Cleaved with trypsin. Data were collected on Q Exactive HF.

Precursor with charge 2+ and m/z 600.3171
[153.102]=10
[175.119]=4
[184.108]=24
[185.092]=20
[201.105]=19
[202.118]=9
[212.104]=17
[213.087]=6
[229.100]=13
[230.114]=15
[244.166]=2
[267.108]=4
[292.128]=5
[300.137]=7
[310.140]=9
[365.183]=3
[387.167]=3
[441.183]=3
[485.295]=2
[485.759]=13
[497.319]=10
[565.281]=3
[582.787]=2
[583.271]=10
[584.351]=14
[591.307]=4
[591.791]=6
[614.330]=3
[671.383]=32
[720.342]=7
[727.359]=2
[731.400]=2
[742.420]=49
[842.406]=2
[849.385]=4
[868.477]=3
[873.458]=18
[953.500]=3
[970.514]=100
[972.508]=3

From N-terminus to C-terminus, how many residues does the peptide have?
Residues: 11.

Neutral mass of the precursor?
1198.620 Da, the result of (m/z minus 1.00728) times 2.

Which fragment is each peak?
244.166: y2
497.319: y4
584.351: y5
671.383: y6
742.420: y7
873.458: y8
970.514: y9
485.759: y9(2+)
230.114: b2
212.104: b2-H2O
213.087: b2-NH3
310.140: b3-NH3
441.183: b4-NH3
202.118: a2
591.307: precursor-H2O(2+)
185.092: int SP
201.105: int PM-CO
229.100: int PM
300.137: int PMA
387.167: int PMAS

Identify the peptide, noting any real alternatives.
QTPMASSPRPK
Reliability: confident

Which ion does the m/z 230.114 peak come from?
m/z 230.114 = b2; the first 2 residues (QT), charge 1+.

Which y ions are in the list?
y2, y4, y5, y6, y7, y8 and y9.

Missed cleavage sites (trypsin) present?
None.

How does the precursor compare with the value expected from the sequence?
Theoretical m/z 600.3137; mass error +5.7 ppm.